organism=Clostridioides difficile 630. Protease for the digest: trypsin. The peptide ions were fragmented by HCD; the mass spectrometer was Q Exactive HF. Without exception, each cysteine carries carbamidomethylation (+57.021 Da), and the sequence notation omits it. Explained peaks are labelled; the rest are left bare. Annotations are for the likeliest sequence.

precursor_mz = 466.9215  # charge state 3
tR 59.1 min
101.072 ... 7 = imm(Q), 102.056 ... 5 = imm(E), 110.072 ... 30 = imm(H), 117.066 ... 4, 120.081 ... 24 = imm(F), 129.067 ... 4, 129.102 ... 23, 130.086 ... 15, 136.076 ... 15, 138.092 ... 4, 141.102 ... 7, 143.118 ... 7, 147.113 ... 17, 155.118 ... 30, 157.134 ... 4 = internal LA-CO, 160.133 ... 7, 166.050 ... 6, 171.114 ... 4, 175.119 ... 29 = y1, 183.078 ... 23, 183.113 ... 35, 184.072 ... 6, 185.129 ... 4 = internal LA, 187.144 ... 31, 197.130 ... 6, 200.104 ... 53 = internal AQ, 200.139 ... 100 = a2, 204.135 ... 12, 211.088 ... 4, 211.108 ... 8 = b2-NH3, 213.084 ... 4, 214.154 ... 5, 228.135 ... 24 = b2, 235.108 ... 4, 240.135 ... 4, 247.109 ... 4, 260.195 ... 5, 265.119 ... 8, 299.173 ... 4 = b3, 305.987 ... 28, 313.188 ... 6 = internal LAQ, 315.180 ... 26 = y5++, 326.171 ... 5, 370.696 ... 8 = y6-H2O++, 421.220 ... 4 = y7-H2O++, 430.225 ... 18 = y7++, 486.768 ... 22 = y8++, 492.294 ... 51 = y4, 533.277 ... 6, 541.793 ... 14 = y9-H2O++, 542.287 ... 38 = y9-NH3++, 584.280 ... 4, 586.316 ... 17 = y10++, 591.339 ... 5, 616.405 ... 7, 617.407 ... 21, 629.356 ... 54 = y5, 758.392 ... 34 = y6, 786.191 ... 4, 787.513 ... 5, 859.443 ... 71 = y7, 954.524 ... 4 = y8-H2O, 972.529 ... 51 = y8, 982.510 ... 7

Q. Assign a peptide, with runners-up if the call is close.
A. {"NLAQLTEHGFIR": "confident, 99%"}

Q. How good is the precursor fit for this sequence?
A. From the calculated m/z, 466.9211, an error of +0.8 ppm follows.

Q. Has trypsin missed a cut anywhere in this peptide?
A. It has none.

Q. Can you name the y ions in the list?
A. y1, y4, y5, y6, y7, y8 and y10.